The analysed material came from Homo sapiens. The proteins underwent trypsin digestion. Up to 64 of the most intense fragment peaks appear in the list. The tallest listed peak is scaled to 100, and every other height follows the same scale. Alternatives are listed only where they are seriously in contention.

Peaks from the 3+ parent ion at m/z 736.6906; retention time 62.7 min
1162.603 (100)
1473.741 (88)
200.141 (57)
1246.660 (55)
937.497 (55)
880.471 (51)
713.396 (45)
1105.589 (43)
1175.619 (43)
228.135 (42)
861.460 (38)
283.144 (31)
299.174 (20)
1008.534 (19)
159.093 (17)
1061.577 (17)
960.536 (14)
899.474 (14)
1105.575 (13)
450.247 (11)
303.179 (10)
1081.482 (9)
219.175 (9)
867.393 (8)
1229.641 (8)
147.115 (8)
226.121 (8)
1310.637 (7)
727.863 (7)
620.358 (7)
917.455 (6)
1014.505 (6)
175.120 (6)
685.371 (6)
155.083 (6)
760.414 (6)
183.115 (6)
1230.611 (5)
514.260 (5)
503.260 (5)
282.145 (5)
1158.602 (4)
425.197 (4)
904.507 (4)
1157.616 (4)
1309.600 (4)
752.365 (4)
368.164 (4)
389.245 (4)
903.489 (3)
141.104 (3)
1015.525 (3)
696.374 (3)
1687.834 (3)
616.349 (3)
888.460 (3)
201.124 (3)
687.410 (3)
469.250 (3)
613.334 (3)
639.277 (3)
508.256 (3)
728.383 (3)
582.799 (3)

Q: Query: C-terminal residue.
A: Arginine, symbol R.

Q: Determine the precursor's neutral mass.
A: 2207.050 Da, calculated as (m/z − 1.00728) × 3.

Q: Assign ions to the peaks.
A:
immonium W 159.093
y1 175.120
y2 303.179
b8-H2O^2 425.197
y7^2 450.247
y4 503.260
y5 616.349
b6 639.277
y6-NH3 696.374
y6 713.396
b7 752.365
b8 867.393
y7 899.474
y8 1014.505
b10 1081.482
b12 1309.600
b15-H2O 1687.834

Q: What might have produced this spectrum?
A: AEHSVDIDVDIDWPIAEQR
Probability correct: 99%
Probably co-isolated: NLANTVTEEILEK/2 at m/z 737.39, with y1 147.115, b2 228.135, b3 299.174, b6 613.334, y6 760.414, y7 861.460, y8 960.536, y9 1061.577, y10 1175.619, y11 1246.660